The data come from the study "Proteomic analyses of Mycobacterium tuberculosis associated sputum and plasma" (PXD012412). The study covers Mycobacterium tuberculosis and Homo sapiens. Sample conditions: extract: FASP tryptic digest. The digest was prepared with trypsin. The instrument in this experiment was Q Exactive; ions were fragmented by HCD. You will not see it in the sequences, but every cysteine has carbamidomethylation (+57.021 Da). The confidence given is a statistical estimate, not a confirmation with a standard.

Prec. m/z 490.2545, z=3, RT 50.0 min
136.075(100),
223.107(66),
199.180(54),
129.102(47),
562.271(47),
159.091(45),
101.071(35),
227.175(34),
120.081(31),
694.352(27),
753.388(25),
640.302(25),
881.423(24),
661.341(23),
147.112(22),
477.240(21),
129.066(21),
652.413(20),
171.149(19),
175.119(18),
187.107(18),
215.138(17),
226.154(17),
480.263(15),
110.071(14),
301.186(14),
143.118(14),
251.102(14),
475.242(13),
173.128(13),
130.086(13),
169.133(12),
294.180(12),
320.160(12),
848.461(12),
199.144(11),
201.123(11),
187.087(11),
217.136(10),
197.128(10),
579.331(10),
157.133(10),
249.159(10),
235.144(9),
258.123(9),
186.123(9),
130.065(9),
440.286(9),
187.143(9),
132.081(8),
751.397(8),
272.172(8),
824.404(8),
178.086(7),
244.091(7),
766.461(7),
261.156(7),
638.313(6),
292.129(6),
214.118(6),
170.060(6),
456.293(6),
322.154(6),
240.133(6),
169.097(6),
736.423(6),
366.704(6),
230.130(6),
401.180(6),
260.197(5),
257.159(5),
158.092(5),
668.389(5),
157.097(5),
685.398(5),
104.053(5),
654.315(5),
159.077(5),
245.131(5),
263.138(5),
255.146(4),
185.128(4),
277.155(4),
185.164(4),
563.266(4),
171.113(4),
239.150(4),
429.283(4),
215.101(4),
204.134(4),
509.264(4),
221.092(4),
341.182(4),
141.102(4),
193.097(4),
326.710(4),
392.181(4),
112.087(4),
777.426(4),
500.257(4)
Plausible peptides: {"SYLAWYQQKPGK": 0.85, "anything else": 0.15}
Modifications: none; Cleavages seen: 7 of 11; Measured neutral mass: 1467.742 Da; Residues the ladder does not order: S1-Y2, L3-W5
Ion assignments:
- 147.112: y1
- 204.134: y2
- 301.186: y3
- 429.283: y4
- 685.398: y6
- 848.461: y7
- 251.102: b2
- 129.102: y1-H2O
- 130.086: y1-NH3
- 186.123: y2-H2O
- 187.107: y2-NH3
- 509.264: y8-NH3++
- 223.107: a2
- 101.071: imm. Q
- 136.075: imm. Y
- 159.091: imm. W